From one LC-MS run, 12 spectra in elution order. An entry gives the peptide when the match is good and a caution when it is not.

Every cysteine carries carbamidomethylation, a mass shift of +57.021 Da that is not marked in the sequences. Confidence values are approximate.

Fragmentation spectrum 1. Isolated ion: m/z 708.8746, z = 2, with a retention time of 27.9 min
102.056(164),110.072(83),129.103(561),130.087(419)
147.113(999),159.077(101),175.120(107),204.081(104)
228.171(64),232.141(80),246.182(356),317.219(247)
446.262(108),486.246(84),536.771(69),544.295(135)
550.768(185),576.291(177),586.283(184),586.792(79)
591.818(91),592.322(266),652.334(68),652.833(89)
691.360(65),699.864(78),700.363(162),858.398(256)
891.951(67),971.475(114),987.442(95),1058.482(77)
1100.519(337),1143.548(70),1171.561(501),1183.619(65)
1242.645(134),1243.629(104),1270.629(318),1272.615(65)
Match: ISENREEIEAVK
Estimated confidence: secure
Interpreted peaks: 147.113 [y(1)], 129.103 [y(1)-18], 1171.561 [b(10)], 130.087 [y(1)-17], 246.182 [y(2)], 1100.519 [b(9)], 1270.629 [b(11)], 858.398 [b(7)], 317.219 [y(3)], 550.768 [b(9)^2+], 586.283 [b(10)^2+], 102.056 [Imm-E], 700.363 [parent-17^2+], 544.295 [y(9)^2+], 971.475 [b(8)], 446.262 [y(4)], 652.833 [y(11)^2+ 13C], 486.246 [b(8)^2+], 699.864 [parent-18^2+], 652.334 [y(11)^2+], 228.171 [y(2)-18]

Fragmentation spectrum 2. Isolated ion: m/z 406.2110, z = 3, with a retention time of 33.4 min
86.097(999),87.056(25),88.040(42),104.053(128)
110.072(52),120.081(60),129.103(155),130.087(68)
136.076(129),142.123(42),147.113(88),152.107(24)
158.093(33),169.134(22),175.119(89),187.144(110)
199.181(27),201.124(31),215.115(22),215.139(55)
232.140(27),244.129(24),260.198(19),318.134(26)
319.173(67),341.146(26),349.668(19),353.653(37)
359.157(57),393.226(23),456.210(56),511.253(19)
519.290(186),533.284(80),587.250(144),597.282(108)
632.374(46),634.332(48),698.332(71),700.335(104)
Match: KDD(-h2o)PM(ox)LLSSGR
Estimated confidence: favoured
Alternative assignments: KD(-h2o)DPM(ox)LLSSGR (outside chance)
Positional isomers that this scan does not fully resolve.
Interpreted peaks (top candidate): 86.097 [Imm-L/I], 519.290 [y(5)], 104.053 [Imm-M], 175.119 [y(1)], 319.173 [y(3)], 632.374 [y(6)], 88.040 [Imm-D], 158.093 [y(1)-17], 201.124 [int(LS)], 232.140 [y(2)], 341.146 [b(3)], 244.129 [b(2)], 215.115 [y(2)-17]

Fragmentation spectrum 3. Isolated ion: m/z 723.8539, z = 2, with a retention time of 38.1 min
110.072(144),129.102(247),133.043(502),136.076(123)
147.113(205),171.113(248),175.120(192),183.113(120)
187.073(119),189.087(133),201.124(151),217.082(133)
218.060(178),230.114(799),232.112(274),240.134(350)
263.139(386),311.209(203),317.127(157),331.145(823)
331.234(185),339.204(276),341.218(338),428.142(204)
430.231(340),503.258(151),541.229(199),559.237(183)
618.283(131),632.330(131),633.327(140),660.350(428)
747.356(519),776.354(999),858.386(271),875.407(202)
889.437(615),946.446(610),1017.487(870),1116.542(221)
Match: LGCVAAQN(deam)GEDAIK
Estimated confidence: secure
Interpreted peaks: 1017.487 [y(10)], 331.145 [b(3)], 946.446 [y(9)], 747.356 [y(7)], 133.043 [Imm-C(cam)], 858.386 [y(8)-17], 171.113 [b(2)], 129.102 [y(1)-18], 1116.542 [y(11)], 147.113 [y(1)], 875.407 [y(8)], 331.234 [y(3)], 317.127 [int(GCV)], 632.330 [y(6)]

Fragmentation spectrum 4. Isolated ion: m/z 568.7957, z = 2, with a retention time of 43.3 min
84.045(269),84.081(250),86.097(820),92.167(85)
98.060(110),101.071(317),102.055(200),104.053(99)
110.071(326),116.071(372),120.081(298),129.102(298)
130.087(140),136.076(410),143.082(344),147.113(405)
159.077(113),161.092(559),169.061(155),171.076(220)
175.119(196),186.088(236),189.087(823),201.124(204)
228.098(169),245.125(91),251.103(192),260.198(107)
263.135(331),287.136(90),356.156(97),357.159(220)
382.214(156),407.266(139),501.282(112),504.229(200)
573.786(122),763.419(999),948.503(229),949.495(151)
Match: STGQPCVFIK
Estimated confidence: secure
Interpreted peaks: 763.419 [y(6)], 189.087 [b(2)], 86.097 [Imm-L/I], 161.092 [a(2)], 147.113 [y(1)], 101.071 [Imm-Q], 120.081 [Imm-F], 129.102 [y(1)-18], 84.045 [Imm-Q-17], 84.081 [Imm-K-17], 186.088 [int(GQ)], 948.503 [y(8)], 357.159 [int(PCV)], 171.076 [b(2)-18], 504.229 [int(PCVF)], 228.098 [b(3)-18], 382.214 [y(6)^2+], 130.087 [y(1)-17], 407.266 [y(3)], 159.077 [int(TG)], 260.198 [y(2)], 356.156 [b(4)-18], 287.136 [int(TGQ)]

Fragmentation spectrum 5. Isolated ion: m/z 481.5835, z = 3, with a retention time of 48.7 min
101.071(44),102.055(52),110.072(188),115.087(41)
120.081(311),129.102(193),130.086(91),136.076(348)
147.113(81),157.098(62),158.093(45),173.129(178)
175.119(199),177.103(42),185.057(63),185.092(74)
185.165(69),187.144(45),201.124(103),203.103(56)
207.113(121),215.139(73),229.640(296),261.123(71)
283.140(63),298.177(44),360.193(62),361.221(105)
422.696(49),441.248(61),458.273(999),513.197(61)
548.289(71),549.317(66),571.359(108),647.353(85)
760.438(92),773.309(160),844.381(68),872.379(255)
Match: DDN(-nh3)GKPYVLPSVR
Estimated confidence: favoured
Interpreted peaks: 458.273 [y(4)], 136.076 [Imm-Y], 229.640 [y(4)^2+], 872.379 [b(8)], 175.119 [y(1)], 773.309 [b(7)], 571.359 [y(5)], 361.221 [y(3)], 185.092 [int(PS)], 261.123 [int(PY)], 844.381 [a(8)], 283.140 [int(N(-nh3)GK)], 360.193 [int(PYV)], 157.098 [int(PS-28)], 513.197 [b(5)], 441.248 [y(4)-17], 158.093 [y(1)-17], 298.177 [int(LPS)]

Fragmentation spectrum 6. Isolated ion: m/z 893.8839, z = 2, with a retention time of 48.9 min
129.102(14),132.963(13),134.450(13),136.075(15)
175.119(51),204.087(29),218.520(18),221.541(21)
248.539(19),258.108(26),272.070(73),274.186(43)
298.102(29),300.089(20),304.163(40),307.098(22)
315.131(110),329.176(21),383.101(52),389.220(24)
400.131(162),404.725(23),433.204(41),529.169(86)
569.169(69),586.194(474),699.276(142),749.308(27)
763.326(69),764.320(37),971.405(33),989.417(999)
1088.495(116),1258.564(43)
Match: CQ(-nh3)QEGLVPEGSADEER
Estimated confidence: uncertain
Alternative assignments: CQQ(-nh3)EGLVPEGSADEER (outside chance)
Positional isomers that this scan does not fully resolve.
Interpreted peaks (top candidate): 989.417 [y(9)], 586.194 [b(5)], 400.131 [b(3)], 699.276 [b(6)], 1088.495 [y(10)], 315.131 [int(QEG)], 529.169 [b(4)], 272.070 [b(2)], 763.326 [y(7)], 569.169 [b(5)-17], 383.101 [b(3)-17], 175.119 [y(1)], 433.204 [y(3)], 304.163 [y(2)], 971.405 [y(9)-18], 258.108 [int(QE)]

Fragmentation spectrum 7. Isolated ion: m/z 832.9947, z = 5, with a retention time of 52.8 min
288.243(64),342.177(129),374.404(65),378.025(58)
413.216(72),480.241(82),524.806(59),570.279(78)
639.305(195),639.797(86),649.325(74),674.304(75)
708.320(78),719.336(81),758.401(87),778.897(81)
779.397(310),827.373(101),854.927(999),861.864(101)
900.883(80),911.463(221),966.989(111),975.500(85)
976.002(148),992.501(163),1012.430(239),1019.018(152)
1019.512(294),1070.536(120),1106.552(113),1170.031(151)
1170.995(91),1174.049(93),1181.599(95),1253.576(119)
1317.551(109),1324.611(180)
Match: QRPHESPCTLACDTSGPEVSQIPCRPQPQSPLGSQEK selected as M+2
Estimated confidence: favoured
Alternative assignments: QRPHESPCTLACDTSGPEVSQ(deam)IPCRPQPQSPLGSQEK selected as M+1 (outside chance)
Either deamidation, or the instrument picked a heavier isotope.
Interpreted peaks (top candidate): 854.927 [y(15)^2+], 1019.512 [y(18)^2+ 13C], 1012.430 [b(18)^2+], 911.463 [y(16)^2+], 639.305 [b(11)^2+], 1019.018 [y(18)^2+], 976.002 [y(17)^2+ 13C], 1070.536 [y(10)], 966.989 [y(17)-17^2+], 827.373 [b(14)^2+], 861.864 [b(15)-18^2+], 1181.599 [y(21)^2+], 758.401 [y(7)], 975.500 [y(17)^2+], 708.320 [b(19)^3+], 570.279 [y(15)^3+]

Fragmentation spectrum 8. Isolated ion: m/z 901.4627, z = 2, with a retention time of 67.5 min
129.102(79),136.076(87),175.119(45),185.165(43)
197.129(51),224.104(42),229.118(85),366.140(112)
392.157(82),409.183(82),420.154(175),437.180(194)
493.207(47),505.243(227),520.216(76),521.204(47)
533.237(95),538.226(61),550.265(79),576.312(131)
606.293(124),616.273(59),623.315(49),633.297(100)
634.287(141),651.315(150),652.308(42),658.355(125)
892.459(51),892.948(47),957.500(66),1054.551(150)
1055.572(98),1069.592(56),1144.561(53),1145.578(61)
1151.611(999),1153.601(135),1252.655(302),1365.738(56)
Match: D(-h2o)GPNALTPPPTTPEWVK
Estimated confidence: outside chance
Interpreted peaks: 1151.611 [y(10)], 1252.655 [y(11)], 437.180 [b(5)], 420.154 [b(5)-17], 651.315 [b(7)], 1054.551 [y(9)], 634.287 [b(7)-17], 576.312 [y(10)^2+], 658.355 [y(5)], 366.140 [b(4)], 633.297 [b(7)-18], 533.237 [b(6)-17], 409.183 [a(5)], 550.265 [b(6)], 129.102 [y(1)-18], 957.500 [y(8)], 1365.738 [y(12)], 1144.561 [b(12)], 892.459 [parent-18^2+], 623.315 [a(7)], 892.948 [parent-17^2+], 224.104 [a(3)]

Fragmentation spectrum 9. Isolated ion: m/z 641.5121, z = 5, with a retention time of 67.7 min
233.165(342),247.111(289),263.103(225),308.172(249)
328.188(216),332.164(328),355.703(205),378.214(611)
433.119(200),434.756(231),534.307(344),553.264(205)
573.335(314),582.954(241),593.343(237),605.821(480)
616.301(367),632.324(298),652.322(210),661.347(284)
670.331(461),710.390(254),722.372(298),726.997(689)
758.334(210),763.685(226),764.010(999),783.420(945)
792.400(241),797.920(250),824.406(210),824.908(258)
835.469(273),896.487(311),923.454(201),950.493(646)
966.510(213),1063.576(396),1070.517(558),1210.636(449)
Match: LFGHSQLLQSDDDVGDHQPFANAHDVLAR selected as M+1
Estimated confidence: favoured
Alternative assignments: LFGHSQLLQ(deam)SDDDVGDHQPFANAHDVLAR (outside chance); LFGHSQLLQSDDDVGDHQ(deam)PFANAHDVLAR (outside chance)
Interpreted peaks (top candidate): 783.420 [b(7)], 726.997 [y(20)^3+], 605.821 [y(11)^2+], 670.331 [b(6)], 1210.636 [y(11)], 233.165 [a(2)], 573.335 [y(5)], 896.487 [b(8)], 661.347 [y(12)-17^2+], 824.908 [y(15)^2+ 13C], 710.390 [y(6)], 582.954 [y(16)^3+], 328.188 [int(DVL)], 966.510 [y(9)], 824.406 [y(15)^2+], 652.322 [b(6)-18], 355.703 [y(6)^2+], 433.119 [int(SDDD)]

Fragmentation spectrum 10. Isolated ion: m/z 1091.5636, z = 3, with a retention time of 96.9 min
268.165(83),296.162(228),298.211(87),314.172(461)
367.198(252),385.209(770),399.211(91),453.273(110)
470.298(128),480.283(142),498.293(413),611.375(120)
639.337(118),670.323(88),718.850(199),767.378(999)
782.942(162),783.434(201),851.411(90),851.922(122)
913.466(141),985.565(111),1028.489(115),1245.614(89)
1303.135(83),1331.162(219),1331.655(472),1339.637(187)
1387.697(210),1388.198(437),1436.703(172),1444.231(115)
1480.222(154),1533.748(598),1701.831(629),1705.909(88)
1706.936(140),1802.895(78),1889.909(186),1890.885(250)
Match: EALAIIGDIN(deam)TATVSTPAPPPVDDSWLQHSR
Estimated confidence: uncertain
Alternative assignments: EALAIIGDINTATVSTPAPPPVDDSWLQHSR selected as M+1 (outside chance)
Either deamidation, or the instrument picked a heavier isotope.
Interpreted peaks (top candidate): 767.378 [y(13)^2+], 385.209 [b(4)], 1701.831 [y(15)], 1533.748 [y(13)], 1331.655 [y(25)^2+], 314.172 [b(3)], 1388.198 [y(26)^2+], 498.293 [b(5)], 367.198 [b(4)-18], 296.162 [b(3)-18], 783.434 [b(8)], 718.850 [y(12)^2+], 1339.637 [y(11)], 1889.909 [y(17)], 1436.703 [y(12)], 1480.222 [y(28)^2+], 480.283 [b(5)-18], 913.466 [y(7)], 470.298 [a(5)], 611.375 [b(6)], 1028.489 [y(8)], 399.211 [y(3)], 851.411 [y(15)^2+], 1245.614 [y(23)^2+], 670.323 [y(11)^2+], 298.211 [int(LAI)], 1303.135 [y(24)^2+], 1802.895 [y(16)]

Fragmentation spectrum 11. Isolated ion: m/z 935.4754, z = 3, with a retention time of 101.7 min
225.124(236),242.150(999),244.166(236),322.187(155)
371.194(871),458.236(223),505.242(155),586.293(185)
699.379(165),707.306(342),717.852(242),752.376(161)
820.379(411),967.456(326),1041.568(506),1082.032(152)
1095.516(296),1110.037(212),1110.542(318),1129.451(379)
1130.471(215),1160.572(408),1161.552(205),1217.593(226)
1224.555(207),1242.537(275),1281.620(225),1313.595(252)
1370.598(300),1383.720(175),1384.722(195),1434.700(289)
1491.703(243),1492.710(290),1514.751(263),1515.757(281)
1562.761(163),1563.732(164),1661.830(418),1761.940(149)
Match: LQELTGSEGQVFMENVTQLLQSSHK selected as M+1
Estimated confidence: probable
Interpreted peaks: 242.150 [b(2)], 371.194 [b(3)], 1041.568 [y(9)], 1661.830 [y(14)], 1160.572 [y(21)^2+], 1110.542 [y(20)^2+ 13C], 1515.757 [y(13) 13C], 1514.751 [y(13)], 225.124 [b(2)-17], 1281.620 [y(23)^2+], 458.236 [y(4)], 1110.037 [y(20)^2+], 1384.722 [y(12) 13C], 586.293 [y(5)], 1383.720 [y(12)], 699.379 [y(6)]

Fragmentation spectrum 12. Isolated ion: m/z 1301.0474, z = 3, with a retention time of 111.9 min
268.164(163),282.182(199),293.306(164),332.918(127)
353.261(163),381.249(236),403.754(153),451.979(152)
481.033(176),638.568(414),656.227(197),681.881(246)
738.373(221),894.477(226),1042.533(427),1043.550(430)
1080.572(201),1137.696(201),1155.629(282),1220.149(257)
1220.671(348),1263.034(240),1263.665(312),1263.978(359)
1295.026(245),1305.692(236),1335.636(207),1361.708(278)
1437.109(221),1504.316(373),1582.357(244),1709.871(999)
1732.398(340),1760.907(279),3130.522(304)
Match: LPAVGGNEGVGQ(deam)VIAVGSSVSALKPGDWVIPANAGLGTWR
Estimated confidence: outside chance
Interpreted peaks: 1709.871 [y(16)], 1042.533 [y(10)], 1504.316 [y(30)^2+], 1732.398 [y(35)^2+], 1155.629 [y(11)], 1760.907 [y(36)^2+], 1220.149 [y(24)^2+], 1295.026 [parent-18^3+], 1582.357 [y(32)^2+], 381.249 [b(4)], 894.477 [b(10)], 738.373 [b(8)], 282.182 [b(3)], 268.164 [int(PAV)]

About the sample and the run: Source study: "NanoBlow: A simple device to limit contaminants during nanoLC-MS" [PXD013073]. The sample was sourced from Mus musculus. Sample details: material: brain tryptic digest; dose: 100 ng peptide injected. Cleaved with trypsin. Acquisition: HCD on Q Exactive.